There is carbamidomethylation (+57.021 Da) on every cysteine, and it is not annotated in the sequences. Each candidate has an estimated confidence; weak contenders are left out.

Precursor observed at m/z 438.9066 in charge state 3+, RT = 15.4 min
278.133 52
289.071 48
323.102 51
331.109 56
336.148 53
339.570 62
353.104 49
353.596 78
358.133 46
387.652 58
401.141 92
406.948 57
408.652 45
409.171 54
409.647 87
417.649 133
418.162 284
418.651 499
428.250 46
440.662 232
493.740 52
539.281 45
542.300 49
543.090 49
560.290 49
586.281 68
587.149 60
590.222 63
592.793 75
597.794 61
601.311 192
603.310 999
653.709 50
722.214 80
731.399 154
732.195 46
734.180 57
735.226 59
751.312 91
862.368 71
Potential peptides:
1. LNENLKPETTR (prob. 90%)
Modifications: none
Monoisotopic mass: 1313.6939 Da
Cleavages seen: 3 of 10
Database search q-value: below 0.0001
Fragment matches: {"y5": 603.310, "y6 +K": 731.399, "y10²⁺": 601.311, "y5-NH3": 586.281, "y10-NH3²⁺": 592.793, "internal NEN": 358.133}

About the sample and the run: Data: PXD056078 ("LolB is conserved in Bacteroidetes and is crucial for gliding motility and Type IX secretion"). The sample was taken from Flavobacterium johnsoniae. Enzymatic digestion was performed using trypsin. Data were collected on timsTOF Pro.